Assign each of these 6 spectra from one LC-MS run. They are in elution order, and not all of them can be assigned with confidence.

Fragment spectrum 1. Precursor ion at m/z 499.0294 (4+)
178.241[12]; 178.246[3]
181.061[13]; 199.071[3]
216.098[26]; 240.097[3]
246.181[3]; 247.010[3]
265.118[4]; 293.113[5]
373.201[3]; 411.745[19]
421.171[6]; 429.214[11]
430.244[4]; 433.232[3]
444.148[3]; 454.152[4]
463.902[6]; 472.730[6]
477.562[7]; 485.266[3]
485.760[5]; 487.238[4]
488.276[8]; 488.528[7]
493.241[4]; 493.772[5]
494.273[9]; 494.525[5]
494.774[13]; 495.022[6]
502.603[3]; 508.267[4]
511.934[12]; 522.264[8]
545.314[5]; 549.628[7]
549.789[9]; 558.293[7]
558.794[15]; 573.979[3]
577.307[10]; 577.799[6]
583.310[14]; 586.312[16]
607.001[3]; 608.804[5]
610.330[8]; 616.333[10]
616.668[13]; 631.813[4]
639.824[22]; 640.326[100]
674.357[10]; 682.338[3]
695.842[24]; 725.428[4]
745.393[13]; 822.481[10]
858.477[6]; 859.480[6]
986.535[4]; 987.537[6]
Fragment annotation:
246.18	y2+ +VK
725.43	y7+
822.48	y8+ +P
411.75	y8++
429.21	b7++
472.73	b8++ +S
522.26	b9++ +V
586.31	b10++ +K
511.93	b14+++
549.63	b15+++ +L
583.31	b16+++ +T
616.33	b17+++ +V
577.31	b10-H2O++
577.80	b10-NH3++
494.53	p-H2O++++
494.77	p-NH3++++
495.02	p-NH3++++ isotope
616.67	b17+++ isotope
Peptide: [+43.0058]-RAVSREDSVKPGAHLTVK
Certainty: about even

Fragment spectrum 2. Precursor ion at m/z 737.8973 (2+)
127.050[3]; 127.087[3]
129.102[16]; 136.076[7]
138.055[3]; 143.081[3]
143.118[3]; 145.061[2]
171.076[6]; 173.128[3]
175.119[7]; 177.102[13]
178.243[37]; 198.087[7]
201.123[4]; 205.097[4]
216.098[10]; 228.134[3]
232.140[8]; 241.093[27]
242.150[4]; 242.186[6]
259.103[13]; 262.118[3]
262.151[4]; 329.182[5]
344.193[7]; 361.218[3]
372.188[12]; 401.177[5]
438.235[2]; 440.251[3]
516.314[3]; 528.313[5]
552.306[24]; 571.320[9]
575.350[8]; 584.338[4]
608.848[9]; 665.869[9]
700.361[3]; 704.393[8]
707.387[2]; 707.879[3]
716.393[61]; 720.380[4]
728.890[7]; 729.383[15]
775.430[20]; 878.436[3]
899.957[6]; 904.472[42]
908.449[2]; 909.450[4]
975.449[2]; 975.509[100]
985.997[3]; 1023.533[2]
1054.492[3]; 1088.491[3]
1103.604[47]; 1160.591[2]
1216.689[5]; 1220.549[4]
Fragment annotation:
175.12	y1+ +R
262.15	y2+ +S
361.22	y3+ +V
575.35	y5+ +TL
704.39	y6+ +E
775.43	y7+ +A
904.47	y8+ +E
975.51	y9+ +A
1103.60	y10+ +K
552.31	y10++
1216.69	y11+ +L
608.85	y11++
665.87	y12++ +N
145.06	b1+ +[+43.0058]-T
259.10	b2+ +N
372.19	b3+ +L
571.32	b5+ +KA
700.36	b6+ +E
241.09	b2-H2O+
344.19	a3+
728.89	p-H2O++
729.38	p-NH3++
228.13	internal-NL
242.19	internal-LK
329.18	internal-KAE
Peptide: [+43.0058]-TNLKAEAETLVSR
Certainty: highly likely
Chemical formula: C61H107N19O23
Precursor mass error: +0.9 ppm
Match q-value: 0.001

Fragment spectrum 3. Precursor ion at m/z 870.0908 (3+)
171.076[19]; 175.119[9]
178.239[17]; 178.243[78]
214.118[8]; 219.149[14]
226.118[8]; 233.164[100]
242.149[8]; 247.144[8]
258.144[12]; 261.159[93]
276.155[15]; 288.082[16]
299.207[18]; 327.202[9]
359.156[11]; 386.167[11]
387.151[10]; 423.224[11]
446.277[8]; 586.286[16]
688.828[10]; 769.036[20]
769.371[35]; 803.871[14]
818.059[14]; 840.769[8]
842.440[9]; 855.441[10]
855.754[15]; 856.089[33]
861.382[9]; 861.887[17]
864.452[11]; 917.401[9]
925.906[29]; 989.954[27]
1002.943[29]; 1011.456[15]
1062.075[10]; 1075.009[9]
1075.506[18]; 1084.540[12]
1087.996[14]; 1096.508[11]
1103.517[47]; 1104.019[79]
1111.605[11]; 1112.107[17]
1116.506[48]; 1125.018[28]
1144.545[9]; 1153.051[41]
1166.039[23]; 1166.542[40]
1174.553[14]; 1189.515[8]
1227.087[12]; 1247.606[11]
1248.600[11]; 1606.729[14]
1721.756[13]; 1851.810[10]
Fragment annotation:
276.16	y2+ +EK
423.22	y3+ +F
586.29	y4+ +Y
1084.54	y8+
1247.61	y9+ +Y
688.83	y10++ +E
1606.73	y12+ +TE
803.87	y12++
1721.76	y13+ +D
861.38	y13++
925.91	y14++ +E
1011.46	y15++ +K[+43.0058]
1096.51	y17++ +GI
1125.02	y18++ +G
1174.55	y19++ +V
261.16	b2+ +IF
258.14	y2-H2O+
917.40	y14-NH3++
1002.94	y15-NH3++
1088.00	y17-NH3++
1116.51	y18-NH3++
1166.04	y19-NH3++
233.16	a2+
214.12	internal-VGG
219.15	internal-FV-CO
247.14	internal-FV
327.20	internal-VGGI
861.89	y13++ isotope
1166.54	y19-NH3++ isotope
1248.60	y9+ isotope
Peptide: IFVGGIK[+43.0058]EDTEEYNLRDYFEK
Certainty: highly likely
Chemical formula: C118H174N28O39
Precursor mass error: +0.5 ppm
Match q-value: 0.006

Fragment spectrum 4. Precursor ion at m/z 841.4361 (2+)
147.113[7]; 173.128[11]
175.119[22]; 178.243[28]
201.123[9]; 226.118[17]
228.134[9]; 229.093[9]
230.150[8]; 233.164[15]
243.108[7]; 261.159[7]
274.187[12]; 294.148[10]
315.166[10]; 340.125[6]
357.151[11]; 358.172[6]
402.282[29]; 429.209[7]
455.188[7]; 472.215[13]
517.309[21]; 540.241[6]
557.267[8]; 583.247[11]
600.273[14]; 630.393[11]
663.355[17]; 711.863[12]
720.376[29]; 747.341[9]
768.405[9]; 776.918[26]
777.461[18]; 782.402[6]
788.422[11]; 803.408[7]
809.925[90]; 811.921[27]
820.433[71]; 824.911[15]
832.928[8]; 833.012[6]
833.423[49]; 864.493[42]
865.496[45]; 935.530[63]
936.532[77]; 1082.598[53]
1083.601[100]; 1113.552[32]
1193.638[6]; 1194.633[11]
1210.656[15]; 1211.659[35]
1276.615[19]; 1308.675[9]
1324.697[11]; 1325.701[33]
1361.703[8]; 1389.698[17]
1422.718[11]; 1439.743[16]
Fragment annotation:
175.12	y1+ +R
274.19	y2+ +V
402.28	y3+ +K
517.31	y4+ +D
630.39	y5+ +I
777.46	y6+ +F
864.49	y7+ +S
935.53	y8+ +A
1082.60	y9+ +F
1210.66	y10+ +Q
1324.70	y11+ +N
358.17	b3+ +[+43.0058]-SLN
472.22	b4+ +N
600.27	b5+ +Q
747.34	b6+ +F
1193.64	y10-NH3+
226.12	b2-H2O+
455.19	b4-NH3+
583.25	b5-NH3+
832.93	p-NH3++
357.15	internal-NNQ
865.50	y7+ isotope
Peptide: [+43.0058]-SLNNQFASFIDKVR
Certainty: highly likely
Chemical formula: C74H116N22O23
Precursor mass error: -0.4 ppm
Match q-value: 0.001

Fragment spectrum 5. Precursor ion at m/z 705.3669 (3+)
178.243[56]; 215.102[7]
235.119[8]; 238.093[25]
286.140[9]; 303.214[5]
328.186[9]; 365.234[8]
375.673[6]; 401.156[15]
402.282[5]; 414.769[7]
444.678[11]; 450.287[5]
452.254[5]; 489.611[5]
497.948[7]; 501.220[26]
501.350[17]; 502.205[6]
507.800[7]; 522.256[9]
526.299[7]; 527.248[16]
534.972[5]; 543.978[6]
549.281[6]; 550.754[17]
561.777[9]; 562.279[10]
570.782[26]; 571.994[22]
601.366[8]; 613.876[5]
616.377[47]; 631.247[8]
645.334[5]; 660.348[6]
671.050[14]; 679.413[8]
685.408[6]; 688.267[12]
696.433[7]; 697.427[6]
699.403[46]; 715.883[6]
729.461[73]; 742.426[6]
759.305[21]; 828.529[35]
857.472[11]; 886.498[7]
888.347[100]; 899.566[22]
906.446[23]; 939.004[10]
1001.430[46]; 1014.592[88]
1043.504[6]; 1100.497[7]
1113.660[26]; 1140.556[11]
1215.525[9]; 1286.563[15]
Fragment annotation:
303.21	y2+ +RK
402.28	y3+ +V
501.35	y4+ +V
616.38	y5+ +D
729.46	y6+ +L
365.23	y6++
828.53	y7+ +V
414.77	y7++
899.57	y8+ +A
450.29	y8++
1014.59	y9+ +D
507.80	y9++
1113.66	y10+ +V
613.88	y11++ +L
742.43	y14++ +GAE
857.47	y16++ +TE
939.00	y17++ +Y
238.09	b2+ +[+43.0058]-GH
401.16	b3+ +Y
502.21	b4+ +T
631.25	b5+ +E
688.27	b6+ +G
759.31	b7+ +A
888.35	b8+ +E
444.68	b8++
1001.43	b9+ +L
501.22	b9++
1100.50	b10+ +V
550.75	b10++
1215.53	b11+ +D
1286.56	b12+ +A
906.45	b17++
215.10	internal-VD
286.14	internal-VDA
328.19	internal-LVD
Peptide: [+43.0058]-GHYTEGAELVDAVLDVVRK
Certainty: more likely than not

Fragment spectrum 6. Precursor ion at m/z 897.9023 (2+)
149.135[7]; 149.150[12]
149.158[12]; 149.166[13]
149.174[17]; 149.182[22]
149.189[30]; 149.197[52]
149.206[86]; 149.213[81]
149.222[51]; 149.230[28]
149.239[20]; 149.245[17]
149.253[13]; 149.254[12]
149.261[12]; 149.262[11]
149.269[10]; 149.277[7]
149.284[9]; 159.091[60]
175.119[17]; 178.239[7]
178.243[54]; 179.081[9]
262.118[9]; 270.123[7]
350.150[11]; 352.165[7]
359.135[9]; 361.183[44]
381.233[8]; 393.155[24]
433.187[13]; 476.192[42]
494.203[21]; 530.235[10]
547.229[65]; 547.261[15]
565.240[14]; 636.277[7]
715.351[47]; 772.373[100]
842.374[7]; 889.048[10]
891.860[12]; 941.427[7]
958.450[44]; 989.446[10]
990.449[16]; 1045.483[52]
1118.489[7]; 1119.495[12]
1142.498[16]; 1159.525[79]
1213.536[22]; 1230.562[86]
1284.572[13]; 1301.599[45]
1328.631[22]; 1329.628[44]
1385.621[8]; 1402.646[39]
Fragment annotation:
175.12	y1+ +R
361.18	y3+ +GE
547.26	y4+ +W
715.35	y6+ +PA
772.37	y7+ +G
958.45	y8+ +W
1045.48	y9+ +S
1159.53	y10+ +N
1230.56	y11+ +A
1301.60	y12+ +A
1402.65	y13+ +T
393.16	b2+ +[+43.0058]-YW
494.20	b3+ +T
565.24	b4+ +A
636.28	b5+ +A
530.24	y4-NH3+
941.43	y8-NH3+
1142.50	y10-NH3+
1213.54	y11-NH3+
1284.57	y12-NH3+
1385.62	y13-NH3+
476.19	b3-H2O+
547.23	b4-H2O+
179.08	a1+
159.09	imm. W
Peptide: [+43.0058]-YWTAANSWGPAWGER
Certainty: highly likely
Chemical formula: C83H107N23O23
Precursor mass error: -0.5 ppm
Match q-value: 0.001

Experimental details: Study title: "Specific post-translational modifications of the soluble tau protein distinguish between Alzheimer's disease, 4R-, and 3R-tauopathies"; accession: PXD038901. This sample is of Homo sapiens origin. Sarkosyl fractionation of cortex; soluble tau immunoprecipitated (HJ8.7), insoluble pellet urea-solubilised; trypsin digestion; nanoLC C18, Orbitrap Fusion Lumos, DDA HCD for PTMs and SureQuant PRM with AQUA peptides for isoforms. Sample conditions: material: post mortem brain cortex. Protein digestion was performed with trypsin. Mass spectrometer: Orbitrap Fusion Lumos. Fragmentation method: HCD.